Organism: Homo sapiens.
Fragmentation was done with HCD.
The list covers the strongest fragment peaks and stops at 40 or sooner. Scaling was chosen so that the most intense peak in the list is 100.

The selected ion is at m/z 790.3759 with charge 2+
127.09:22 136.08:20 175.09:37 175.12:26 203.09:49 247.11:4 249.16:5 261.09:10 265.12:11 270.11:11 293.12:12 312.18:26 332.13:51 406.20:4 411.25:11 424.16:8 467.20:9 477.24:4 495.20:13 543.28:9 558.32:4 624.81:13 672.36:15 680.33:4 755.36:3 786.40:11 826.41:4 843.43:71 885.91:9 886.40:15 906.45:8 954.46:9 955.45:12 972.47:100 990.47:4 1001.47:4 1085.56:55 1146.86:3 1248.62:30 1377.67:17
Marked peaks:
m/z 136.08: immonium Y
m/z 175.09: a2
m/z 175.12: y1
m/z 203.09: b2
m/z 261.09: internal ME
m/z 265.12: internal EY-CO
m/z 293.12: internal EY
m/z 312.18: y2
m/z 332.13: b3
m/z 406.20: internal EYL
m/z 411.25: y3
m/z 424.16: internal MEY
m/z 467.20: a4
m/z 495.20: b4
m/z 543.28: y9++
m/z 558.32: y4
m/z 624.81: y10++
m/z 672.36: y5
m/z 680.33: y11-H2O++
m/z 786.40: y6
m/z 843.43: y7
m/z 954.46: y8-H2O
m/z 955.45: y8-NH3
m/z 972.47: y8
m/z 1085.56: y9
m/z 1248.62: y10
m/z 1377.67: y11
Peptide call: AMEYLEGNNFVHR [very high]
Chemical formula: C69H102N20O21S | Matched intensity: 87% | Bond coverage: 11 of 12 | Protein match: Tyrosine-protein kinase CSK (CSK, P41240) | Organism: Homo sapiens | Neutral mass: 1578.737 Da | Stretches of unproven order: A1-M2